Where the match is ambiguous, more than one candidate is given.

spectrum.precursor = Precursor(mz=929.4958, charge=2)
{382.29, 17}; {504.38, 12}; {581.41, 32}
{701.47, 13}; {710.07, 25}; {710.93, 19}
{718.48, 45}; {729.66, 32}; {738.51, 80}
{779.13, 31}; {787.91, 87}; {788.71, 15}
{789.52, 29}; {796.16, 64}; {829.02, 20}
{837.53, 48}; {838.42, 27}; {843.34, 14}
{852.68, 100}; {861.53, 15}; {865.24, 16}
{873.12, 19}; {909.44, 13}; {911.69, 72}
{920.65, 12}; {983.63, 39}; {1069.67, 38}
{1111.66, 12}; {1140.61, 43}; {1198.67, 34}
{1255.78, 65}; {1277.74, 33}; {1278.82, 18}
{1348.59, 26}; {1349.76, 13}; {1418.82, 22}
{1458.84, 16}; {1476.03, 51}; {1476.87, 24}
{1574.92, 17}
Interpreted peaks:
- y(3) +NLK[Label:13C(6)15N(2)], 382.29
- y(5) +AQ, 581.41
- y(6) +H, 718.48
- y(7) +A, 789.52
- y(9) +GH, 983.63
- y(10) +Q, 1111.66
- y(11) +S, 1198.67
- y(12) +G, 1255.78
- y(13) +Y, 1418.82
- y(13)++, 710.07
- y(14)++ +G, 738.51
- y(15) +V, 1574.92
- y(15)++, 787.91
- y(16)++ +V, 837.53
- y(17)++ +A, 873.12
- b(11), 1069.67
- b(12) +A, 1140.61
- b(13) +H, 1277.74
- b(15) +AQ, 1476.87
- b(16)++ +N, 796.16
- b(17)++ +L, 852.68
- y(6)-NH3, 701.47
- b(15)-H2O, 1458.84
- p-H2O++, 920.65
- b(13) 13C, 1278.82
Candidate: IAVVGYGSQGHAHAQNLK[Label:13C(6)15N(2)] (99%)
Mods: a heavy SILAC label on K18 | Elemental formula: C75[13C]6H128N24[15N]2O24 | Error: +1.8 ppm | Explained intensity: 71% | Backbone bonds with an ion: 15 of 17 | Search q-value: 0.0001 | Measured neutral mass: 1856.977 Da

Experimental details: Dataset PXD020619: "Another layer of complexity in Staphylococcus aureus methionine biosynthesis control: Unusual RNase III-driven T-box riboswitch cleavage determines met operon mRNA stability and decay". The biological material was derived from Staphylococcus aureus subsp. aureus str. Newman. The enzyme used for digestion was trypsin. The data were collected using CID fragmentation. Fragments were measured at unit resolution, so match them within 0.5 m/z.